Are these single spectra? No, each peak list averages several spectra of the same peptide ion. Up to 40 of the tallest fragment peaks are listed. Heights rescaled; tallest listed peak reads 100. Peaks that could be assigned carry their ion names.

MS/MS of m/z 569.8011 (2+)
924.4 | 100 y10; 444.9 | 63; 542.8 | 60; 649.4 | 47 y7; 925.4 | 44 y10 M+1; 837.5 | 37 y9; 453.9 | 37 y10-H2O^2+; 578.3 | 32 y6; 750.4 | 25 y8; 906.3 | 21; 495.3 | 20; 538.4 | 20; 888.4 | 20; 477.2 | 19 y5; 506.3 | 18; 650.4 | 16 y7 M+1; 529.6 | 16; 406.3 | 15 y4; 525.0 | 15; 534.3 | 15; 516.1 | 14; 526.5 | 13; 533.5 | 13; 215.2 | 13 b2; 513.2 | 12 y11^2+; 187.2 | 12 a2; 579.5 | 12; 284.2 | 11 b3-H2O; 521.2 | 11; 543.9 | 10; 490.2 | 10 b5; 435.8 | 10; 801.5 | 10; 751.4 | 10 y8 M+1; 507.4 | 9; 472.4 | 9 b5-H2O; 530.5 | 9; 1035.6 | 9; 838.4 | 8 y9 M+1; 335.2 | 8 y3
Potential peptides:
#1 LTSSTATAATSK: 99%
Mods: none | Calculated monoisotopic mass: 1137.5877 Da | Share of listed intensity explained: 55% | Protein's organism: Escherichia coli

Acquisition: Organism: Escherichia coli. Fragmentation: CID. Fragments were measured at unit resolution, so match them within 0.5 m/z.